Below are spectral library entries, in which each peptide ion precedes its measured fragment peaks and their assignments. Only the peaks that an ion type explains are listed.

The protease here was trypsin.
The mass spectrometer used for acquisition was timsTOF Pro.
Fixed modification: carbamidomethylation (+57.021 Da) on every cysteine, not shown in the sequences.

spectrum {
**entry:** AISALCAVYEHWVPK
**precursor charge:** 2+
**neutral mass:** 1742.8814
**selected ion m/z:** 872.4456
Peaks
244.169 | 83.6 "y2+"; 272.159 | 16.3 "b3+"; 325.189 | 83.7 "b4-H2O+"; 343.196 | 66.3 "b4+"; 343.235 | 45.3 "y3+"
435.177 | 16.1 "int. EHW-H2O"; 453.191 | 17.2 "int. EHW"; 529.319 | 25.6 "y4+"; 552.261 | 15.8 "int. EHWV"; 616.323 | 14.0 "b6+"
666.373 | 16.1 "y5+"; 780.378 | 12.3 "y13++"; 958.476 | 19.2 "y7+"; 1057.558 | 15.2 "y8+"; 1128.580 | 12.2 "y9+"
1288.624 | 60.0 "y10+"; 1401.660 | 13.0 "b12+"; 1559.782 | 61.7 "y13+"; 1743.887 | 100.0 "precursor+"
}
Estimated confidence: confident

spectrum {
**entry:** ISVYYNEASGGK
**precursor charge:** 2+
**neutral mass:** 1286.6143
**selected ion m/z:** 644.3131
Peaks
201.125 | 40.1 "b2+"; 282.181 | 38.3 "b3-H2O+"; 348.184 | 25.1 "y4+"; 401.217 | 27.1 "y5-H2O+"; 419.222 | 100.0 "y5+"
535.250 | 27.1 "y10-H2O++"; 662.312 | 24.4 "y7+"; 825.366 | 61.7 "y8+"; 988.440 | 75.4 "y9+"; 1174.548 | 31.0 "y11+"
}
Estimated confidence: confident

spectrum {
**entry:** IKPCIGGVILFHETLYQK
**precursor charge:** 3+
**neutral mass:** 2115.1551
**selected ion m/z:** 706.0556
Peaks
227.174 | 4.0 "int. IL"; 230.098 | 8.9 "int. PC-CO"; 258.092 | 22.0 "int. PC"; 275.175 | 4.3 "y2+"; 327.201 | 7.2 "int. IGGV"
371.173 | 18.7 "int. PCI"; 413.235 | 4.6 "b8++"; 438.235 | 20.6 "y3+"; 459.737 | 6.4 "y7++"; 527.261 | 5.0 "int. LFHE"
533.266 | 6.7 "y8++"; 584.286 | 21.1 "int. PCIGGV"; 652.367 | 10.0 "y5+"; 726.394 | 4.1 "b7+"; 781.415 | 7.9 "y6+"
825.464 | 11.3 "b8+"; 880.953 | 4.7 "y15-NH3++"; 918.473 | 15.6 "y7+"; 1065.549 | 6.2 "y8+"; 1504.831 | 18.7 "y13+"
1617.875 | 14.8 "y14+"; 1777.929 | 19.1 "y15+"; 1874.978 | 100.0 "y16+"; 2116.163 | 13.5 "precursor+"
}
Estimated confidence: confident

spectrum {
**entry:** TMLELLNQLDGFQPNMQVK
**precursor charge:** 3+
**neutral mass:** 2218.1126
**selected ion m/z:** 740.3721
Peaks
276.135 | 8.8 "int. FQ"; 346.179 | 4.7 "b3+"; 356.221 | 13.4 "int. LEL"; 414.210 | 8.1 "y7-NH3++"; 475.220 | 29.8 "b4+"
487.258 | 6.0 "int. MLEL"; 505.278 | 4.4 "y4+"; 570.267 | 4.2 "int. PNMQV"; 570.287 | 11.0 "b5-H2O+"; 588.306 | 12.1 "b5+"
701.396 | 7.4 "b6+"; 702.846 | 4.8 "y12++"; 716.378 | 100.0 "y6+"; 807.407 | 3.6 "y14-H2O++"; 827.407 | 15.1 "y7-NH3+"
844.436 | 26.2 "y7+"; 991.511 | 5.4 "y8+"; 1163.544 | 20.5 "y10+"
}
Estimated confidence: confident